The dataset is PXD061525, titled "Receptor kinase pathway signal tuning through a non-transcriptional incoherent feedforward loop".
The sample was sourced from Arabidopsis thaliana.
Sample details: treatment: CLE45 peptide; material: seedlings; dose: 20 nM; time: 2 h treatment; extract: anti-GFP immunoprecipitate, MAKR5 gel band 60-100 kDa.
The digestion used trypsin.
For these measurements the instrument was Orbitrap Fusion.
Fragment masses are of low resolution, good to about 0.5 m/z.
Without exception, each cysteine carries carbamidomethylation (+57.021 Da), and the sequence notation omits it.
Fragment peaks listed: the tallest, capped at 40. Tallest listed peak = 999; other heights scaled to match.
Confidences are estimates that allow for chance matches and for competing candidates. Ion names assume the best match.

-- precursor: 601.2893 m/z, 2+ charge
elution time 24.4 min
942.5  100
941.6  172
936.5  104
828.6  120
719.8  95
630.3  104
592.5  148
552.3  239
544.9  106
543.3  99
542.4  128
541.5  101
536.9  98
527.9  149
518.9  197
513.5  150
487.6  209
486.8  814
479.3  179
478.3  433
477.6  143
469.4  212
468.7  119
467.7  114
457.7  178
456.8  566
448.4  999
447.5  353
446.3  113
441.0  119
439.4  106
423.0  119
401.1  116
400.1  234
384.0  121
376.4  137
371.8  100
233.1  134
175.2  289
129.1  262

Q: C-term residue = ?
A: R (arginine).

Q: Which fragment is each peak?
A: 175.2 y1, 376.4 b3, 447.5 b4, 527.9 y11²⁺, 592.5 precursor-H2O²⁺, 941.6 y10, 942.5 y10 iso1

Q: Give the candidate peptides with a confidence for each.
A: FIDAASNGGHGR
ID confidence: 0.95

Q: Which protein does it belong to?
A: Large ribosomal subunit protein uL3y (ARP2, P22738), residues 362 to 373 (not unique: other genes encoding it, 5).

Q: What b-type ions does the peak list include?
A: b3 and b4.

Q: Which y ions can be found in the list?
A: y1, y10 and y11.